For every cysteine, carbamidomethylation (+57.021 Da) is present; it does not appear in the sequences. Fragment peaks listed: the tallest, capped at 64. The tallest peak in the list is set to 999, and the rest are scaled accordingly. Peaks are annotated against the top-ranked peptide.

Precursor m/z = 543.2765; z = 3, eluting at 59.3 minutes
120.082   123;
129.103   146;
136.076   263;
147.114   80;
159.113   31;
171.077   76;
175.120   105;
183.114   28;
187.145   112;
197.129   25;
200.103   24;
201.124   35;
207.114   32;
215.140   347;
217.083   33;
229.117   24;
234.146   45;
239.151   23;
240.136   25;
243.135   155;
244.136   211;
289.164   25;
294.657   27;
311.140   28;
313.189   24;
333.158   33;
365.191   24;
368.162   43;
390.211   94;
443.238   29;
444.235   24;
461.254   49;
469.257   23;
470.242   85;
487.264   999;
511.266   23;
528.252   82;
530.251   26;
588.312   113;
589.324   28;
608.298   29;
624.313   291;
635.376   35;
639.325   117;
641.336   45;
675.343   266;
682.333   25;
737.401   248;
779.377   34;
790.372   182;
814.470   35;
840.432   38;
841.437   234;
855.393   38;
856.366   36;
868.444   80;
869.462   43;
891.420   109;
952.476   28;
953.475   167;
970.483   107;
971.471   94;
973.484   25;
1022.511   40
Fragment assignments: F immonium 120.08 | Y immonium 136.08 | y1 175.12 | LT-CO internal 187.15 | LT-H2O internal 197.13 | LT internal 215.14 | TD internal 217.08 | b2-H2O 239.15 | b2-NH3 240.14 | y4 2+ 244.14 | y2 289.16 | y5 2+ 294.66 | FY internal 311.14 | QGF internal 333.16 | GFY internal 368.16 | y3 390.21 | b4-H2O 443.24 | b4 461.25 | y4-H2O 469.26 | y4-NH3 470.24 | y4 487.26 | y5 588.31 | b5 624.31 | y6 675.34 | b6 737.40 | y7 790.37 | y8 891.42 | b8 953.48
Call: KQGFYLTDSTPTNR
Estimated probability: 99%
Modifications: none; Chemical formula: C71H110N20O24; Theoretical neutral mass: 1626.8002 Da; Precursor error: +4.6 ppm; Explained intensity: 67%; Backbone bonds with an ion: 10 of 13; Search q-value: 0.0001; Neutral mass: 1626.808 Da; Order not shown by the fragments: K1-F4

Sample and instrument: Experimental condition: organism: Helicobacter pylori. The proteins were cleaved with trypsin.